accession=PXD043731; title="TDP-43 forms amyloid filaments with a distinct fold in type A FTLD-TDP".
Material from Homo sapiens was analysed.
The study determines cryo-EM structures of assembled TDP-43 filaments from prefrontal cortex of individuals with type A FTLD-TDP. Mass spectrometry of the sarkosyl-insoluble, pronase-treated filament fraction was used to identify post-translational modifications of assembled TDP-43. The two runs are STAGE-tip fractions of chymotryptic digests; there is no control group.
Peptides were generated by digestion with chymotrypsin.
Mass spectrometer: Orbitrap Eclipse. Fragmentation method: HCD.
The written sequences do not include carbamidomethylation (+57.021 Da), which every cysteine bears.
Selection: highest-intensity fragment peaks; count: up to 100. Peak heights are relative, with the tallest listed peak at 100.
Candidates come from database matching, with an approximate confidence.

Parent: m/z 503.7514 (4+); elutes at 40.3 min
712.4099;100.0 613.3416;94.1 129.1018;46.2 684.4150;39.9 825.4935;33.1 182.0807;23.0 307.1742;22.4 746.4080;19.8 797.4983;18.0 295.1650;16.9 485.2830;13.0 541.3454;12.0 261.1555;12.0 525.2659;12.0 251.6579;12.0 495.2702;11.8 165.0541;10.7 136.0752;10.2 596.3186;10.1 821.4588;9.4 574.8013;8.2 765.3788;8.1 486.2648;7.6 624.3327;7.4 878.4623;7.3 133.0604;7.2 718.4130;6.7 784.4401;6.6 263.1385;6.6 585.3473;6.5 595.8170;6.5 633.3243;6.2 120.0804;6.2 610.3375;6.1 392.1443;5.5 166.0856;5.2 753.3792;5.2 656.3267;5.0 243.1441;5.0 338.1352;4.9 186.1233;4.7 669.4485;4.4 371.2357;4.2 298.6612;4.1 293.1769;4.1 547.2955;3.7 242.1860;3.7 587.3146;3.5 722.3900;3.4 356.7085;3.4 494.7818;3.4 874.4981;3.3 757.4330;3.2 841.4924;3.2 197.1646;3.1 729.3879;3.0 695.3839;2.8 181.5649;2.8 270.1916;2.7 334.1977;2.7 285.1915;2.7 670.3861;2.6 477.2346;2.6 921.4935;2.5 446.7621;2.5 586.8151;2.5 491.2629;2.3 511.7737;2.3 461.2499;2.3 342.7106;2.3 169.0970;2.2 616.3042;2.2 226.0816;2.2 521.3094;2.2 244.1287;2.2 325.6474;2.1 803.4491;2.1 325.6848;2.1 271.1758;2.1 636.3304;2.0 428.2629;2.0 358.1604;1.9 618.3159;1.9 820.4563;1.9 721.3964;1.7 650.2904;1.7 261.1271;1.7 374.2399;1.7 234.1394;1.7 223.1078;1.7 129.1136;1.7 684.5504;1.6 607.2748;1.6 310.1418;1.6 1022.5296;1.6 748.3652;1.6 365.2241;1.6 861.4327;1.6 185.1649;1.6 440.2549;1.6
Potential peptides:
#1 NTKFESDPATHNEPGVRL, probability 0.90
Modifications: none
Molecular formula: C86H134N26O30
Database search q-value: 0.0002
Source protein: Septin-11 (SEPTIN11, Q9NVA2)
Location: 63-80
Neutral mass: 2010.976 Da
Order not fixed by the main ion series: T2-F4, E5-D7, P14-L18
Peaks accounted for:
120.08,imm. F
129.11,imm. R
270.19,y(2)-H2O
271.18,y(5)²⁺
461.25,y(8)²⁺
491.26,b(4)
511.77,y(9)²⁺
541.35,y(5)
547.30,y(10)²⁺
586.82,y(11)-H2O²⁺
587.31,y(11)-NH3²⁺
595.82,y(11)²⁺
633.32,y(17)³⁺
670.39,y(6)
784.44,y(7)
921.49,y(8)
1022.53,y(9)